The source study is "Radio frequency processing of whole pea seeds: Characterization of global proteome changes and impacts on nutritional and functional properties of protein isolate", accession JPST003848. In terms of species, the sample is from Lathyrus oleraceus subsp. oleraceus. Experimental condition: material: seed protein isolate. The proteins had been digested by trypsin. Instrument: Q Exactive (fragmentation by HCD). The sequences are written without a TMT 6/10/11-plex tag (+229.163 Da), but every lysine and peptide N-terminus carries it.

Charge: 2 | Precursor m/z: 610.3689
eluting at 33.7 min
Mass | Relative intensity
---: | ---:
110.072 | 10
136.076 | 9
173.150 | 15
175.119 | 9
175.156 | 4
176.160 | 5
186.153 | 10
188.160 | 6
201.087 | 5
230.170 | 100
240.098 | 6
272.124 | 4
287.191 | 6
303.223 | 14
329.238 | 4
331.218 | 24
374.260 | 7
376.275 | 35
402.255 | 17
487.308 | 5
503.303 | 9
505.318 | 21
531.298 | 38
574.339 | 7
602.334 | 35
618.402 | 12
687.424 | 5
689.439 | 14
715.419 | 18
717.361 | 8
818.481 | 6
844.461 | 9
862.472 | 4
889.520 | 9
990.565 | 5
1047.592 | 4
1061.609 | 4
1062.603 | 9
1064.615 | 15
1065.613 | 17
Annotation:
| m/z | ion |
|---|---|
| 376.275 | y(1) +K |
| 505.318 | y(2) +E |
| 618.402 | y(3) +I |
| 689.439 | y(4) +A |
| 818.481 | y(5) +E |
| 889.520 | y(6) +A |
| 331.218 | b(1) +T |
| 402.255 | b(2) +A |
| 531.298 | b(3) +E |
| 602.334 | b(4) +A |
| 715.419 | b(5) +I |
| 844.461 | b(6) +E |
| 487.308 | y(2)-H2O |
| 303.223 | a(1) |
| 374.260 | a(2) |
| 503.303 | a(3) |
| 574.339 | a(4) |
| 687.424 | a(5) |
| 201.087 | AE internal |
| 272.124 | AEA internal |
| 230.170 | tag ion |
Proposed peptide: TAEAIEK
Chance of being right: 99%
Elemental formula: C48[13C]8H96N10[15N]2O17; Share of listed intensity explained: 72%; Cleavages seen: 6 of 6; Source protein: UDP-glucose 6-dehydrogenase (KIW84_036069, A0A9D4Y3M5); Location: 133-139; Species: Pisum sativum; Neutral mass: 1218.723 Da; Residues the ladder does not order: none